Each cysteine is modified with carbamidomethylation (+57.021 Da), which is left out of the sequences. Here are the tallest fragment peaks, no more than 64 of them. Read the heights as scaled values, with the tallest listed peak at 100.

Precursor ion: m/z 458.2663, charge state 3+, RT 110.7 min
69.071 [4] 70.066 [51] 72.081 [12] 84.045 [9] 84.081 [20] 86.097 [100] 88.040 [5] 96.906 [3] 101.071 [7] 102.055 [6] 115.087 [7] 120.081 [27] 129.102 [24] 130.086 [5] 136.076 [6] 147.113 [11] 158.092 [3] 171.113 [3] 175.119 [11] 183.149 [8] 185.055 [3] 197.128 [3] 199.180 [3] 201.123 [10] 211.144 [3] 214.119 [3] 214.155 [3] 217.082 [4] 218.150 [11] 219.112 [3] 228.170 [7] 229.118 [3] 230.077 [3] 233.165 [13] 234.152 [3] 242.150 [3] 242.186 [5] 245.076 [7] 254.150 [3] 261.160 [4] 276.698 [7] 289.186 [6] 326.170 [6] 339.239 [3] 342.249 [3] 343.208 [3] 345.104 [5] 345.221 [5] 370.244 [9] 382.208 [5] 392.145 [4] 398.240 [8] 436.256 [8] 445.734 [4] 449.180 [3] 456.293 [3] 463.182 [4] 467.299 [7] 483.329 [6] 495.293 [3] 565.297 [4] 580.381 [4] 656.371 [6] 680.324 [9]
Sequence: IKQIPLDEFAAK
Confidence: 99%
Elemental formula: C64H105N15O18
Share of listed intensity explained: 76%
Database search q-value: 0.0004
Marked peaks:
  86.097 imm. L/I
  70.066 imm. P
  120.081 imm. F
  129.102 y1-H2O
  84.081 imm. K-NH3
  233.165 b4-H2O(2+)
  218.150 y2
  147.113 y1
  201.123 y2-NH3
  84.045 imm. E-H2O
  370.244 b3
  680.324 y6
  436.256 y4
  183.149 internal IP-CO
  245.076 internal DE
  101.071 imm. Q
  467.299 internal KQIP
  326.170 internal PLD
  483.329 b4
  102.055 imm. E
  289.186 y3
  130.086 y1-NH3
  88.040 imm. D
  242.186 b2
  392.145 internal DEF
  217.082 internal DE-CO
  445.734 y8(2+)
  580.381 b5
  463.182 internal DEFA
  565.297 y5
  214.155 internal QI-CO
  342.249 a3
  242.150 internal QI
  229.118 internal LD
  219.112 internal FA
  211.144 internal IP

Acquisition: Origin (species): Phormidium sp. OSCR. Recorded for this sample: material: cell pellet; treatment: 13C-bicarbonate (2% 13C); setting: stirred photobioreactor, 16:8 h light:dark. The peptides come from proteins digested with trypsin. The peptide ions were fragmented by HCD; the mass spectrometer was Q Exactive.